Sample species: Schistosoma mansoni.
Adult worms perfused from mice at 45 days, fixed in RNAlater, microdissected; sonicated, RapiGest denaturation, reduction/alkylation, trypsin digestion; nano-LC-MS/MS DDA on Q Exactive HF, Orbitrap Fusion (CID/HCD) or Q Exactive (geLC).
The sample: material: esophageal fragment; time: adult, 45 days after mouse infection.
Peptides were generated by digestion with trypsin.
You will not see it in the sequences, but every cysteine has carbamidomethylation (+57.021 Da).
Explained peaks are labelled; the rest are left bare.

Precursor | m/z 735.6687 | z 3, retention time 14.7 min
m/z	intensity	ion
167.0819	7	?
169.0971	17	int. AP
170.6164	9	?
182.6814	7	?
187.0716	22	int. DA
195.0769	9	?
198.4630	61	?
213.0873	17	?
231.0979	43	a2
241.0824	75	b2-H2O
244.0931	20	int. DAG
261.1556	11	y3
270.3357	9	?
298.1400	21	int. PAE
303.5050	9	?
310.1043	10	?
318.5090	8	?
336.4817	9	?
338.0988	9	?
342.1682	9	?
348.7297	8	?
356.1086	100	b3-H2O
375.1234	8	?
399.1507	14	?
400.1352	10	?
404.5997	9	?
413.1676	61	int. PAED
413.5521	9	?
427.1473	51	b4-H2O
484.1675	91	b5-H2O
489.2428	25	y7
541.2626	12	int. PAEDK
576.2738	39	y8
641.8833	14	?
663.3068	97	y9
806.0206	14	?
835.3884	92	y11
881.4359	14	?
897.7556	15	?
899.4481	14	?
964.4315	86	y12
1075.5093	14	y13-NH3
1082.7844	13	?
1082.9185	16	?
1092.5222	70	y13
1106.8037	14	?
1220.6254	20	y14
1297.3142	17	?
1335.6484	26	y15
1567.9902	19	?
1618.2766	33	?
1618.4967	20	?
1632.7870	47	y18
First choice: EEDAGAPAEDKKETASSGGGGGGK, probability 90%
Modifications: none
Elemental formula: C87H141N27O40
Theoretical neutral mass: 2203.9829 Da
Mass error: +0.6 ppm
Matched intensity: 71%
Backbone bonds with an ion: 10 of 23
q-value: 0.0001
Taxon: Schistosoma mansoni
Stretches of unproven order: E1-A6, P7-E9, T14-A15, G22-K24